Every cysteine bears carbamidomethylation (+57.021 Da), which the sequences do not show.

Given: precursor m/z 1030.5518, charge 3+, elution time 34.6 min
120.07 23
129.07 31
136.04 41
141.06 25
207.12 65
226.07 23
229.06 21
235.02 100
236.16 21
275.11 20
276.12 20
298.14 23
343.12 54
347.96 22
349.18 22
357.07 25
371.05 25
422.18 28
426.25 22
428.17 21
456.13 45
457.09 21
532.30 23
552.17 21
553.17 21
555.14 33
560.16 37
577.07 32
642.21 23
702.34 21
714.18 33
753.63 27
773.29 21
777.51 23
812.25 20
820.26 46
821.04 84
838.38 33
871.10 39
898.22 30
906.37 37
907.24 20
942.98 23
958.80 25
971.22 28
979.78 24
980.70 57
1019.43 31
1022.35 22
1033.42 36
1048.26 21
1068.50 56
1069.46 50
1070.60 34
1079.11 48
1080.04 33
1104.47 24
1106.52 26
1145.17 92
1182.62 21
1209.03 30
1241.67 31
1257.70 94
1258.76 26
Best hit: AYIDNPGAMVVFATPGMLHAGLSLQIFKK
Chance of being right: 0.99
Chemical formula: C143H225N35O37S2
Calculated monoisotopic mass: 3088.6242 Da
Explained intensity: 31%
Cleavages seen: 14 of 28
Organism: Drosophila melanogaster
Residues the ladder does not order: A1-Y2, D4-N5, G7-M9, P15-L18, G21-I26
Fragment ions:
120.07,imm. F
136.04,imm. Y
207.12,a2
235.02,b2
275.11,y2
347.96,b3
422.18,y3
577.07,b5
820.26,y15(2+)
838.38,y24(3+)
871.10,y16(2+)
906.37,y17(2+)
979.78,y18(2+)
1033.42,y9
1079.11,y20(2+)
1104.47,y10
1209.03,y23(2+)
1241.67,y11

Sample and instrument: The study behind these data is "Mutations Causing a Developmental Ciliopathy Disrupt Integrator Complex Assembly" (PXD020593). Organisms in this study: Drosophila melanogaster and Homo sapiens. Sample details: strain: S2. The proteins were cleaved with trypsin. MS used: Orbitrap Fusion. MS2 resolution: low (0.5 m/z tolerance).